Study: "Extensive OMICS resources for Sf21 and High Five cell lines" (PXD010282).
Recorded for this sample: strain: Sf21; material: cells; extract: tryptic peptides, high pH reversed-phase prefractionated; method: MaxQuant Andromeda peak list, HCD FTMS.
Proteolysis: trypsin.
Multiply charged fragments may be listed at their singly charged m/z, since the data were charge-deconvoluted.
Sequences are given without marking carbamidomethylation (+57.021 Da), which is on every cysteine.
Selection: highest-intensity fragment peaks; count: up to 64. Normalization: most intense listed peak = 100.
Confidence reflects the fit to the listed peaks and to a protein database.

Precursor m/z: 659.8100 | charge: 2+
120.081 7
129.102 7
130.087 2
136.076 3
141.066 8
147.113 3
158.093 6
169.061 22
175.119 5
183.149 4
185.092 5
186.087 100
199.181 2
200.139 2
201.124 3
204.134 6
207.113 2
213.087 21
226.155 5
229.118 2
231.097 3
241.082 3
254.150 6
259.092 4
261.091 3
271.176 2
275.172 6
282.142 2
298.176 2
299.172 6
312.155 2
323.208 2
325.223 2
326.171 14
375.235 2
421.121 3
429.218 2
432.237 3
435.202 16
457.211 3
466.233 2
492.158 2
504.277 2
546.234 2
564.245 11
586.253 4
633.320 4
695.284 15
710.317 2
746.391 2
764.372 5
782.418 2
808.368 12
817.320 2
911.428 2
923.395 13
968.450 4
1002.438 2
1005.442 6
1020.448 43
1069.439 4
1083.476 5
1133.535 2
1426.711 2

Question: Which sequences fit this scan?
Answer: ANLPDIMECAGK [confident, 99%]

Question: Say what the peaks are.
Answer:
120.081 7 unknown
129.102 7 y1-H2O
130.087 2 y1-NH3
136.076 3 unknown
141.066 8 unknown
147.113 3 y1
158.093 6 a2
169.061 22 b2-NH3
175.119 5 unknown
183.149 4 unknown
185.092 5 int. PD-CO
186.087 100 b2
199.181 2 unknown
200.139 2 unknown
201.124 3 int. DI-CO
204.134 6 y2
207.113 2 unknown
213.087 21 int. PD
226.155 5 unknown
229.118 2 int. DI
231.097 3 unknown
241.082 3 unknown
254.150 6 unknown
259.092 4 unknown
261.091 3 int. ME
271.176 2 a3
275.172 6 y3
282.142 2 b3-NH3
298.176 2 unknown
299.172 6 b3
312.155 2 unknown
323.208 2 unknown
325.223 2 unknown
326.171 14 int. LPD
375.235 2 unknown
421.121 3 int. MEC
429.218 2 unknown
432.237 3 unknown
435.202 16 y4
457.211 3 int. PDIM
466.233 2 unknown
492.158 2 int. MECA
504.277 2 unknown
546.234 2 y5-H2O
564.245 11 y5
586.253 4 int. PDIME
633.320 4 unknown
695.284 15 y6
710.317 2 unknown
746.391 2 unknown
764.372 5 unknown
782.418 2 unknown
808.368 12 y7
817.320 2 unknown
911.428 2 unknown
923.395 13 y8
968.450 4 unknown
1002.438 2 y9-H2O
1005.442 6 unknown
1020.448 43 y9
1069.439 4 unknown
1083.476 5 unknown
1133.535 2 y10
1426.711 2 unknown

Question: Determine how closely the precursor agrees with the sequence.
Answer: Theory gives m/z 659.8101; the error is then -0.2 ppm.

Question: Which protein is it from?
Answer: SFRICE_022192 (SFRICE_022192, A0A2H1VSB3, Spodoptera frugiperda), residues 164 to 175; number of other genes with the same peptide: 2.

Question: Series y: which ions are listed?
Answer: y1, y2, y3, y4, y5, y6, y7, y8, y9 and y10.

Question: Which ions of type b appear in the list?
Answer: b2 and b3.